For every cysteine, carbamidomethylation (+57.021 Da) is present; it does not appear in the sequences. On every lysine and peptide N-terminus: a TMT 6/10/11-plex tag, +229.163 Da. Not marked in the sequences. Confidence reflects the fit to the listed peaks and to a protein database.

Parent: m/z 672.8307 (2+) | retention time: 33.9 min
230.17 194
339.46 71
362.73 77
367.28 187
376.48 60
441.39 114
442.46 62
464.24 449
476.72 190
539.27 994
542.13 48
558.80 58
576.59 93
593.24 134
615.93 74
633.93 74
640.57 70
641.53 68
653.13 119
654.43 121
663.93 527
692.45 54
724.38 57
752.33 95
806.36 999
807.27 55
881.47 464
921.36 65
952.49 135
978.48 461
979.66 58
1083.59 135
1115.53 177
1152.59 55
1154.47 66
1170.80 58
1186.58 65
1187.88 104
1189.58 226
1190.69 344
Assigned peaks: 464.24 -> y4 | 593.24 -> y5 +E | 692.45 -> y6 +V | 806.36 -> y7 +N | 921.36 -> y8 +D | 978.48 -> y9 +G | 367.28 -> b1 +H | 539.27 -> b3 +GD | 653.13 -> b4 +N | 752.33 -> b5 +V | 881.47 -> b6 +E | 441.39 -> b6 2+ | 952.49 -> b7 +A | 476.72 -> b7 2+ | 1083.59 -> b8 +M | 1152.59 -> b9-H2O | 724.38 -> a5 | 663.93 -> parent-H2O 2+ | 807.27 -> y7 iso1 | 979.66 -> y9 iso1
Best hit: HGDNVEAMSR
Posterior probability: 99%
Modified residues: only the fixed ones | Precursor mass error: +1.0 ppm | Intensity explained: 72% | Cleavages seen: 8 of 9 | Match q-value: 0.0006 | Source protein: Nucleolar protein 16 (PAPYR_10431, A0ABQ8U613) | Location: 207-216 | Taxon: Paratrimastix pyriformis | Order not fixed by the main ion series: S9-R10

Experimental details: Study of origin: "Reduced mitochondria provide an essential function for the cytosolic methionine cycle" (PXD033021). In terms of species, the sample is from Paratrimastix pyriformis. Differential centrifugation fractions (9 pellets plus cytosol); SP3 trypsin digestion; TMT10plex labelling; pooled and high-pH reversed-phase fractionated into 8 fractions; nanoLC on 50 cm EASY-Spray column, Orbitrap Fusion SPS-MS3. Experimental condition: material: cells; tmt channels: differential centrifugation subcellular fractions (LOPIT). Digested with trypsin. MS instrument: Orbitrap Fusion | fragmentation: CID. Fragment tolerance: 0.5 m/z.